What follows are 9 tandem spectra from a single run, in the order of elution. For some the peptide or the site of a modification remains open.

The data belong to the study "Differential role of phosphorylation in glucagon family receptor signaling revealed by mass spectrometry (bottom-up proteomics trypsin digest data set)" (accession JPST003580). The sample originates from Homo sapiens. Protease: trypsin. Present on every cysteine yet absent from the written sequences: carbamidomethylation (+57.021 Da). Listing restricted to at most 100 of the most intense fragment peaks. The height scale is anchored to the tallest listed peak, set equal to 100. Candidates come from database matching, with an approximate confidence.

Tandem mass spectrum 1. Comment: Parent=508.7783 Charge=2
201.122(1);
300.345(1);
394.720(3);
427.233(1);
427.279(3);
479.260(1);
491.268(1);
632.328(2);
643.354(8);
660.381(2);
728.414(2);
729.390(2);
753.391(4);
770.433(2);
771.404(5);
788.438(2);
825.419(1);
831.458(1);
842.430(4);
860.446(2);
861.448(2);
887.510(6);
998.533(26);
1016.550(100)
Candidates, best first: none found

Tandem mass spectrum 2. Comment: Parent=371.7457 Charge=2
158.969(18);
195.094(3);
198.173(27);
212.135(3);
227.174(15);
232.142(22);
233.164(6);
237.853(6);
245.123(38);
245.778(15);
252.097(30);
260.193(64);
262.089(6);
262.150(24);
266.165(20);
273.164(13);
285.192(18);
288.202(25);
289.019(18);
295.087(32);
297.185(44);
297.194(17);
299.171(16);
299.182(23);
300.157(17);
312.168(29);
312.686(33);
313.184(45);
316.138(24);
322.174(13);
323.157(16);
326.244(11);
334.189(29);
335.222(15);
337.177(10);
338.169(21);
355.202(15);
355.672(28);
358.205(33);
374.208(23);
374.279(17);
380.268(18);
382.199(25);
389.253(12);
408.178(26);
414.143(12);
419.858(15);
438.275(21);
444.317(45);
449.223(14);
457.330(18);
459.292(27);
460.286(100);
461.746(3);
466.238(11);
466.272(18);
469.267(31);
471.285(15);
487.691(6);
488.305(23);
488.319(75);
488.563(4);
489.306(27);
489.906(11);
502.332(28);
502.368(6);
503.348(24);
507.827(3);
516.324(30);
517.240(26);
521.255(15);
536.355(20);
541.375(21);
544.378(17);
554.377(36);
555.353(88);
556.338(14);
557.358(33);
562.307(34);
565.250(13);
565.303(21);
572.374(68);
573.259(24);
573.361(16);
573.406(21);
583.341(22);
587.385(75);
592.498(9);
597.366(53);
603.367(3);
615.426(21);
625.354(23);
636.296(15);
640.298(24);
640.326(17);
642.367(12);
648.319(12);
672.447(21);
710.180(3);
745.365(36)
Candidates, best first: not identified

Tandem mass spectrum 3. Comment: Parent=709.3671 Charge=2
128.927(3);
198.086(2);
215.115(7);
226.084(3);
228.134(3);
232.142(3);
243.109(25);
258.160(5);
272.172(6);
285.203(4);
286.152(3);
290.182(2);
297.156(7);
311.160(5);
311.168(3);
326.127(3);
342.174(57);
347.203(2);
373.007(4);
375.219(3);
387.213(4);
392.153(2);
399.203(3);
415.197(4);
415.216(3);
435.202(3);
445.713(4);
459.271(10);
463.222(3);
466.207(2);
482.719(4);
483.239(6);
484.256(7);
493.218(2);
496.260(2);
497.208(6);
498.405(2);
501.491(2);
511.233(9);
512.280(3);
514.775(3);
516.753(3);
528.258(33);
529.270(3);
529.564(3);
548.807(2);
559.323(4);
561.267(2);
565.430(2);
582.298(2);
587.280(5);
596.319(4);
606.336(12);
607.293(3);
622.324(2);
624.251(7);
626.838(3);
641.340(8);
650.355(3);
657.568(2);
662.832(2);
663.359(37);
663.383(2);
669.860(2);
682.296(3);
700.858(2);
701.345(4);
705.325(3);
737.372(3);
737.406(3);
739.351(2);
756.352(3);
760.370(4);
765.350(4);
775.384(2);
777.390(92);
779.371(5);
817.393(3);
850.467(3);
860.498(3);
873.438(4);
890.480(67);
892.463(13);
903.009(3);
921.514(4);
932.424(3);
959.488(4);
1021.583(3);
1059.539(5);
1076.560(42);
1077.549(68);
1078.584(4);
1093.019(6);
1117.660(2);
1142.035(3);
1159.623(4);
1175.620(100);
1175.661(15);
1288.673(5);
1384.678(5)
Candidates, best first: not identified

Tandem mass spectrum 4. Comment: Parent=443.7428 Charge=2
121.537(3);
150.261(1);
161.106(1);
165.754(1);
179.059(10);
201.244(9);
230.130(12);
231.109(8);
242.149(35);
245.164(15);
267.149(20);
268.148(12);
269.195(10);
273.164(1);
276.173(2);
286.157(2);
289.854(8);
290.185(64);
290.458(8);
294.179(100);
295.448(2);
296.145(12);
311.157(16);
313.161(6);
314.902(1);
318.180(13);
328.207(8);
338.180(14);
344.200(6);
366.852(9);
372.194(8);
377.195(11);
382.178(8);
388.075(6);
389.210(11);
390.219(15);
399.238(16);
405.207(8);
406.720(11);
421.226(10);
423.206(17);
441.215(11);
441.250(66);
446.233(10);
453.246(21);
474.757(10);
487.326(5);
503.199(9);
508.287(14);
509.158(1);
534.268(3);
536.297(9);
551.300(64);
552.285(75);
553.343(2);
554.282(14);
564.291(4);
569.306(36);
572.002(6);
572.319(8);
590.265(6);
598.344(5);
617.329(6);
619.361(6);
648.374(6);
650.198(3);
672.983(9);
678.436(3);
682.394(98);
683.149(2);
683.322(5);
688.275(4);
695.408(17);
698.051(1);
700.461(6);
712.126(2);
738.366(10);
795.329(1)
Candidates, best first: no peptide assigned

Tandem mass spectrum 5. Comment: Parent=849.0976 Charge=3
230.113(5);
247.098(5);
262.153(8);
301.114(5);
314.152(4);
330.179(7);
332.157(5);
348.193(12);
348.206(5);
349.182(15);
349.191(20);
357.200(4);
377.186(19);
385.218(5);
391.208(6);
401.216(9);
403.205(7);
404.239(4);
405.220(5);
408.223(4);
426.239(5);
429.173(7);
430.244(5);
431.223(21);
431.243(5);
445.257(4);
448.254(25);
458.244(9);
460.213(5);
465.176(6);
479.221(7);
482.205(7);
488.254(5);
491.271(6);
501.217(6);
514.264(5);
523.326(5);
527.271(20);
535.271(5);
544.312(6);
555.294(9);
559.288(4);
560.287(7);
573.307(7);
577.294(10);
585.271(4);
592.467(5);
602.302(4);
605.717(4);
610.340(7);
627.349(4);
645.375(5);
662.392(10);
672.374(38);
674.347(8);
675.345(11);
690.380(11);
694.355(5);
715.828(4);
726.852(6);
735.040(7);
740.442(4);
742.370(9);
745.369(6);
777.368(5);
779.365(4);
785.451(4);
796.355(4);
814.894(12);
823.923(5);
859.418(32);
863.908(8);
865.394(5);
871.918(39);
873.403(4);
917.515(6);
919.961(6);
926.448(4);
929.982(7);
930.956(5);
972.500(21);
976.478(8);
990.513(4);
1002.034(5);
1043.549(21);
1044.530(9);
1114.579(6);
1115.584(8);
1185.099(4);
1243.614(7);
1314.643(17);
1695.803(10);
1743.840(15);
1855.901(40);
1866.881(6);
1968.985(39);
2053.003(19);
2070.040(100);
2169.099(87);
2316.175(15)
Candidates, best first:
- GTAFVTLLNGEQAEAAINAFHQSR: 99%
Fragment ions:
- b3, 230.113
- y2, 262.153
- int NGE, 301.114
- int FVT-H2O, 330.179
- int FVT, 348.193
- b4, 377.186
- int NGEQ, 429.173
- b5-H2O, 458.244
- y4, 527.271
- b6-H2O, 559.288
- b6, 577.294
- a7, 662.392
- b7-H2O, 672.374
- y5, 674.347
- b7, 690.380
- y6, 745.369
- y14-H2O++, 777.368
- b8-H2O, 785.451
- y15++, 814.894
- y7, 859.418
- y16++, 871.918
- b9, 917.515
- y17-NH3++, 919.961
- y8, 972.500
- y18-NH3++, 976.478
- y9, 1043.549
- y10, 1114.579
- y10 iso1, 1115.584
- y22-H2O++, 1185.099
- y11, 1243.614
- y12, 1314.643
- y17, 1855.901
- y18, 1968.985
- y19-NH3, 2053.003
- y19, 2070.040
- y20, 2169.099
- y21, 2316.175

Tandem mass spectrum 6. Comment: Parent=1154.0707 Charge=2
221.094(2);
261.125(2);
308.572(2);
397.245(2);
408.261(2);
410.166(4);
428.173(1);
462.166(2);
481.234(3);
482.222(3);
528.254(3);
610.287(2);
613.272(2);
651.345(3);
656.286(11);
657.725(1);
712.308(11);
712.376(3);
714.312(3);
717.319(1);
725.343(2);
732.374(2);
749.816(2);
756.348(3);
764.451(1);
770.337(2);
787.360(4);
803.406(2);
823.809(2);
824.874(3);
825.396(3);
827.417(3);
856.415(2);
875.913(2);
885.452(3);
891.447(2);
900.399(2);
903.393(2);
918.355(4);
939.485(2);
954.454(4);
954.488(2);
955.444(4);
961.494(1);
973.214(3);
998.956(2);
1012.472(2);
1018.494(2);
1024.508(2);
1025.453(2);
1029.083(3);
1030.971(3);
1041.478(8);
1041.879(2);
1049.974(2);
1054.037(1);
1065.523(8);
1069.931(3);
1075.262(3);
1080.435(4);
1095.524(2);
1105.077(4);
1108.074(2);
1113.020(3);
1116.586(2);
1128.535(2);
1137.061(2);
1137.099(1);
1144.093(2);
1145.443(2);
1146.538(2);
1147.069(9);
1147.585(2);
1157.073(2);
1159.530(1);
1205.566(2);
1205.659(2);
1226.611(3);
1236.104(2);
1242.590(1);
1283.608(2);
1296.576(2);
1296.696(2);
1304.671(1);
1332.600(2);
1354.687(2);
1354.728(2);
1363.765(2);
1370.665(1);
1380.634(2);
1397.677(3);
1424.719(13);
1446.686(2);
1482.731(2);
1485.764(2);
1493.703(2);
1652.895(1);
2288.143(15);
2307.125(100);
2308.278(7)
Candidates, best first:
- DPSQVENLASSLQLITECFR: 98%
Fragment ions:
- b4-H2O, 410.166
- b4, 428.173
- y3, 482.222
- b6, 656.286
- y5, 712.308
- b7, 770.337
- y6, 825.396
- b9, 954.454
- b10, 1041.478
- b11, 1128.535
- y12, 1424.719
- b14, 1482.731
- precursor, 2307.125

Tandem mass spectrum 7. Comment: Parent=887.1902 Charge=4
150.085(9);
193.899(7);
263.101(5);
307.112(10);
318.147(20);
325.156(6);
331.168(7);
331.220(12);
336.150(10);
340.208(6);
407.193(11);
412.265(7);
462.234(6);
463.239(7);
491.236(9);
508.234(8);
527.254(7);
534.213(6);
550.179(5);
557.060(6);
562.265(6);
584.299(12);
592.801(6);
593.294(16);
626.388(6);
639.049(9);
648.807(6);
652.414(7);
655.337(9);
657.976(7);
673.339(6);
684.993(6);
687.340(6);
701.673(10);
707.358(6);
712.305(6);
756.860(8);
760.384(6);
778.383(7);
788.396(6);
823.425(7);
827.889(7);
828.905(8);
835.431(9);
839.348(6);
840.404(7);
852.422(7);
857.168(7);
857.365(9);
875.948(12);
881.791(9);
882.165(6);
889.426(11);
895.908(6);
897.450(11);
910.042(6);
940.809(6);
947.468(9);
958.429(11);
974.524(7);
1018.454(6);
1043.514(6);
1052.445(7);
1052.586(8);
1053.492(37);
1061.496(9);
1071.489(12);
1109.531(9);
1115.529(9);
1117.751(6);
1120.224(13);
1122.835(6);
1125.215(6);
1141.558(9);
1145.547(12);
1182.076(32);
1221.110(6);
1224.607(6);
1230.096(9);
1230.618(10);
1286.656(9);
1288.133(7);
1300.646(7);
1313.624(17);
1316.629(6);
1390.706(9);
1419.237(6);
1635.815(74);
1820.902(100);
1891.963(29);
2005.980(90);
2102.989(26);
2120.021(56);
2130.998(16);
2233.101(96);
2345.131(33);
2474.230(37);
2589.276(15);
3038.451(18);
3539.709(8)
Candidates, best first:
- ATYATSDFTLLELNNAANPAFNLFWAGWDRR: 99%
Fragment ions:
- int DF, 263.101
- b3-H2O, 318.147
- y2, 331.220
- b3, 336.150
- b4, 407.193
- b5, 508.234
- y6, 760.384
- b8-H2O, 839.348
- b8, 857.365
- b9, 958.429
- b10-H2O, 1053.492
- b10, 1071.489
- y29+++, 1125.215
- b12, 1313.624
- y13, 1635.815
- y15, 1820.902
- y16, 1891.963
- y17, 2005.980
- y18-NH3, 2102.989
- y18, 2120.021
- y19, 2233.101
- y20-NH3, 2345.131
- y26, 3038.451

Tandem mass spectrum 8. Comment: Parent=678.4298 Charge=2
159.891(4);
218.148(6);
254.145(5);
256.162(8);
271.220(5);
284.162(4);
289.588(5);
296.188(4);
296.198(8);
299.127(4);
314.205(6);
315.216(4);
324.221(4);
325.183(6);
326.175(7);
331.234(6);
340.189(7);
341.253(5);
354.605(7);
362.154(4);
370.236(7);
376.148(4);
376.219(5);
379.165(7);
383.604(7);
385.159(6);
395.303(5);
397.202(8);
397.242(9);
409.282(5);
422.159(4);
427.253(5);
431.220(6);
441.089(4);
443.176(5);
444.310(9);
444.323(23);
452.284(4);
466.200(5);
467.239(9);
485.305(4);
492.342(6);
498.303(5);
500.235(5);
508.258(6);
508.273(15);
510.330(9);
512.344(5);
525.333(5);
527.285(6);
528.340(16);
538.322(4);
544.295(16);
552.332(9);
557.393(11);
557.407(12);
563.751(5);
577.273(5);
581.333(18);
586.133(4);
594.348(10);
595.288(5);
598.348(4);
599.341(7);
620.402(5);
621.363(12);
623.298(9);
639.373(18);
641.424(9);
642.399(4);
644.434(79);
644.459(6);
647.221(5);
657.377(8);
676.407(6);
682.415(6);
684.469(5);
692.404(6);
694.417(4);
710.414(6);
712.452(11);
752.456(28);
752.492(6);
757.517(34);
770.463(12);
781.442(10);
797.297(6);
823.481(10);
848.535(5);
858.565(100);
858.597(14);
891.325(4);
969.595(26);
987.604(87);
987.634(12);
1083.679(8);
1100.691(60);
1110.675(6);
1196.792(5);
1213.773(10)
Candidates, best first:
- AALLETLSLLLAK: 99%
Fragment ions:
- y2, 218.148
- b3, 256.162
- y3-NH3, 314.205
- y3, 331.234
- int ALLE, 427.253
- y4, 444.323
- y9-H2O++, 485.305
- y5, 557.407
- b6-H2O, 581.333
- b6, 599.341
- y6, 644.434
- b7-H2O, 694.417
- y7, 757.517
- b8-H2O, 781.442
- y8, 858.565
- y9-H2O, 969.595
- y9, 987.604
- y10-NH3, 1083.679
- y10, 1100.691
- y11, 1213.773

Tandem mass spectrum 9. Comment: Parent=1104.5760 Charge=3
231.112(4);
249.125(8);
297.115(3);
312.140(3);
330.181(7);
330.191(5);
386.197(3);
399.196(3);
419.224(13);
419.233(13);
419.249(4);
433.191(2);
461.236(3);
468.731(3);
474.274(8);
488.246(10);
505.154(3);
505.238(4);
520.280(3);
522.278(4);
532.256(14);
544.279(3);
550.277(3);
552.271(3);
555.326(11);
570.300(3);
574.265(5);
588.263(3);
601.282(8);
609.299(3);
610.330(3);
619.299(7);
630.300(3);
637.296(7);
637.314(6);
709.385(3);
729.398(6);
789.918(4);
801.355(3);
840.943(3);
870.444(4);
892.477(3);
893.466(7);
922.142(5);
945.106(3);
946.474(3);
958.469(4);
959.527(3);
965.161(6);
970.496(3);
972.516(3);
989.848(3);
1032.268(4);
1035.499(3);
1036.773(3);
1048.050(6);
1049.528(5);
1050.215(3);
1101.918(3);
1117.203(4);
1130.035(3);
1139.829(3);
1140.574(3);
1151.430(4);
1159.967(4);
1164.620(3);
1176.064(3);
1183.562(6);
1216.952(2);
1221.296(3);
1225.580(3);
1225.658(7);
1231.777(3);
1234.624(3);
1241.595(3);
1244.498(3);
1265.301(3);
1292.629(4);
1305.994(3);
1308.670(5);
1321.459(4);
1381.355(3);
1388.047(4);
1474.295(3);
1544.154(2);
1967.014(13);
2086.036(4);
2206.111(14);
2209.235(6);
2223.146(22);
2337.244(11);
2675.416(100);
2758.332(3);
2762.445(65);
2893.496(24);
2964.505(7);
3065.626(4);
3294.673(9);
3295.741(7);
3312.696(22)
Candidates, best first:
- FTVAMSPELIQQFLQATVSGLHETQPPSVR: 90%
Fragment ions:
- b2-H2O, 231.112
- b2, 249.125
- b3-H2O, 330.181
- b4, 419.233
- a5, 522.278
- b5-H2O, 532.256
- b5, 550.277
- y5, 555.326
- b6-H2O, 619.299
- b6, 637.296
- int PELIQQ, 709.385
- y15++, 789.918
- b9-H2O, 958.469
- y19++, 1048.050
- y18, 1967.014
- y20-NH3, 2206.111
- y20, 2223.146
- y24, 2675.416
- y25, 2762.445
- y26, 2893.496
- y27, 2964.505